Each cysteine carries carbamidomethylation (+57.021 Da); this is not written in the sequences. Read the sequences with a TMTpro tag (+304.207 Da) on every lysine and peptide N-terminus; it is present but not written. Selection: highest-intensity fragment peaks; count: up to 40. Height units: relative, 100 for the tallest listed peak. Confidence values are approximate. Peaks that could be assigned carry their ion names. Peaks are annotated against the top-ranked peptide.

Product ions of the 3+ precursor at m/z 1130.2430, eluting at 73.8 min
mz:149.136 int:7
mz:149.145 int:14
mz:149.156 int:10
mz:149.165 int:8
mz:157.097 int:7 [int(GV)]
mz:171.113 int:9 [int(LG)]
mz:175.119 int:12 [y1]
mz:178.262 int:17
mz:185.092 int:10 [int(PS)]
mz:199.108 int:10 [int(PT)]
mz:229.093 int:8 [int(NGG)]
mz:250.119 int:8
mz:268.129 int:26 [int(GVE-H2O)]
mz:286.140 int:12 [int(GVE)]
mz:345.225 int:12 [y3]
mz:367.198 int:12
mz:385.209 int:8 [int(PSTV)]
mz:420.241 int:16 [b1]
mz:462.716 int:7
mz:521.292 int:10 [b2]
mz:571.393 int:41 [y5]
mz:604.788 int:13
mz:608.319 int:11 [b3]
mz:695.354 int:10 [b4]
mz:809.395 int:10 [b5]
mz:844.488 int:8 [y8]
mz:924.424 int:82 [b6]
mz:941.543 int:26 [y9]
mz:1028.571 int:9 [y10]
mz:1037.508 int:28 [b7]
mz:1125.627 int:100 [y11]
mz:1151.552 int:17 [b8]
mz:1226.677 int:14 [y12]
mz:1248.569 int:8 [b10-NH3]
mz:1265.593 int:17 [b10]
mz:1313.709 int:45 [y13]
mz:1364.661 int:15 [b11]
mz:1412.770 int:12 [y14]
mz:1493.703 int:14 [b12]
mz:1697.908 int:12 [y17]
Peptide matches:
1. DTSSNDINGGVEPTPSTVSTPSPSADLLGLR: 99%
PTMs: only the fixed ones | Calculated monoisotopic mass: 3387.6966 Da | Precursor error: +3.1 ppm | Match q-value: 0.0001 | Source protein: AP-2 complex subunit alpha-1 (Ap2a1, P17426) | Location: 634-664 | Order not shown by the fragments: P13-T14, P15-T17, S24-D26, G29-L30

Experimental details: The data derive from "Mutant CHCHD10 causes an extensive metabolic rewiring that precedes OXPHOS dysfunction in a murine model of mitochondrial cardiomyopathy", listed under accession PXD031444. Sample species: Mus musculus. Experimental condition: material: heart. Enzymatic digestion was performed using trypsin. Fragmentation: HCD; instrument: Orbitrap Fusion Lumos.